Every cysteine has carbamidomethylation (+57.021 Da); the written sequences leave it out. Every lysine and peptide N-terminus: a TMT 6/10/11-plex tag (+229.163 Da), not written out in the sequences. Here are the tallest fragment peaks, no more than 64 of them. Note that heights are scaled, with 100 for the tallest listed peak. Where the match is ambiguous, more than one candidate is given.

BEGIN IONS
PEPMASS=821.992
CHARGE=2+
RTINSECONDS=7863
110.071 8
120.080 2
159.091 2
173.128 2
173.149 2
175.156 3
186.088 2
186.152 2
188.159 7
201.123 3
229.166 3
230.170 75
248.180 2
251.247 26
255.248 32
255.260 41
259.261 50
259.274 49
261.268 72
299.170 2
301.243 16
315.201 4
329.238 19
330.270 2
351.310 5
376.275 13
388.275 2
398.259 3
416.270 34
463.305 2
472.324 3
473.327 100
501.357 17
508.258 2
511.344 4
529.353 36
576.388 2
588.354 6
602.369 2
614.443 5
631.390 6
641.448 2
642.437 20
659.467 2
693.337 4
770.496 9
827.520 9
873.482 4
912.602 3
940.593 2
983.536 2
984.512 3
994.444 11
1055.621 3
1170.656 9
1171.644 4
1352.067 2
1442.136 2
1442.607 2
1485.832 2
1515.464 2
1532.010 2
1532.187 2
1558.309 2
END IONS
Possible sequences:
  VSLIQGIDDPK [very high]
Modified residues: only the fixed ones; Formula: C68[13C]8H129N15[15N]2O22; Calculated monoisotopic mass: 1641.9707 Da; Share of listed intensity explained: 52%; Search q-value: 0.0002; From protein: Protein disulfide isomerase family A, member 5 (MGAL_10B065086, A0A8B6DHP6); Order not fixed by the main ion series: none
Peaks accounted for: {"y2": 473.327, "whole tag": 230.170, "b3": 529.353, "b2": 416.270, "b4": 642.437, "b1": 329.238, "a3": 501.357, "a1": 301.243, "y1": 376.275, "b5": 770.496, "b6": 827.520, "b9": 1170.656, "y3": 588.354, "a4": 614.443, "y6": 873.482, "b3-H2O": 511.344, "internal SL": 201.123, "b8": 1055.621, "b2-H2O": 398.259, "y7-NH3": 984.512, "a7": 912.602, "internal SL-CO": 173.128, "a2": 388.275, "internal IQG": 299.170, "b7": 940.593, "y7-H2O": 983.536, "internal QG": 186.088}

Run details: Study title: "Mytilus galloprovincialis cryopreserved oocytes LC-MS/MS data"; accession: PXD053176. Source species: Mytilus galloprovincialis. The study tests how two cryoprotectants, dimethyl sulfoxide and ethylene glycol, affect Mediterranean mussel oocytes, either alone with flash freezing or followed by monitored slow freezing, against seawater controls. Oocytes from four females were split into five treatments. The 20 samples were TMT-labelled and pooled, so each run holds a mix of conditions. Sample conditions: material: oocytes; multiplexed conditions: seawater control, DMSO 1.5 M, ethylene glycol 1.5 M, each cryoprotectant with flash freezing or monitored slow freezing; fraction: 5. The protease used was trypsin. Instrument used: LTQ Orbitrap Elite.